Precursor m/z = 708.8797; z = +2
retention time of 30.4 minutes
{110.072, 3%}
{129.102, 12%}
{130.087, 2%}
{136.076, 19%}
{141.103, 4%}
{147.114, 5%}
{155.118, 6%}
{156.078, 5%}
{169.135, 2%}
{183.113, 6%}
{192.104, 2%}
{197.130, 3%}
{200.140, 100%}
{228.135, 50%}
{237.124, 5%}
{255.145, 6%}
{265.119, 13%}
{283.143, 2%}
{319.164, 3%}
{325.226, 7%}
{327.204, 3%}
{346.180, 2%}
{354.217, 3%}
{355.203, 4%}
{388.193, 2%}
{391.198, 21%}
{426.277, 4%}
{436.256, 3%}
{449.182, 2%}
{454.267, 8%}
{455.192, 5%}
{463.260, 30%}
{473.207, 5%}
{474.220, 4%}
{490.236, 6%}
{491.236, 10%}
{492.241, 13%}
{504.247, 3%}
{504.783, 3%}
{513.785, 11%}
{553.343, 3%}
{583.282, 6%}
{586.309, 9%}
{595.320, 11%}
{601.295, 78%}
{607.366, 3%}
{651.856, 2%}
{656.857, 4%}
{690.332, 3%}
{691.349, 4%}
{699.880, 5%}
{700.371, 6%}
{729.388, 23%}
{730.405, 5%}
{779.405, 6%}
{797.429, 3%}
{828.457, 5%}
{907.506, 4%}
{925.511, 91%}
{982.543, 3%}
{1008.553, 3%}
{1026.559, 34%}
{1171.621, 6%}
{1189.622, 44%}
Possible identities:
#1 NIYTPVKPGQGDK | 99%
Mods: none
Calculated monoisotopic mass: 1415.7409 Da
Error: +2.8 ppm
Intensity explained: 84%
Backbone bonds with an ion: 10 of 12
Source protein: Uncharacterized protein ces2b (ces2b, A0A8M9PZ17)
Organism: Danio rerio
Precursor neutral mass: 1415.745 Da
Stretches of unproven order: G9-Q10, G11-D12
Interpreted peaks: a(2) at 200.140, y(9) at 925.511, y(6) at 601.295, b(2) at 228.135, y(11) at 1189.622, y(10) at 1026.559, y(9)^2 at 463.260, y(7) at 729.388, b(3) at 391.198, immonium Y at 136.076, internal-YT at 265.119, b(4) at 492.241, y(1)-H2O at 129.102, y(10)^2 at 513.785, y(11)^2 at 595.320, y(11)-H2O^2 at 586.309, internal-PVK at 325.226, y(11)-H2O at 1171.621, prec-NH3^2 at 700.371, y(6)-H2O at 583.282, internal-YT-CO at 237.124, y(8) at 828.457, y(1) at 147.114, prec-H2O^2 at 699.880, internal-PGQGD at 455.192, y(9)-H2O at 907.506, y(5) at 504.247, internal-PV at 197.130, y(3) at 319.164, y(10)-H2O^2 at 504.783, y(10)-H2O at 1008.553, internal-PV-CO at 169.135, y(12)^2 at 651.856, y(1)-NH3 at 130.087

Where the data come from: The biological material was derived from Danio rerio. The digestion used trypsin. Instrument used: Orbitrap Exploris 480. Fragmentation used: HCD.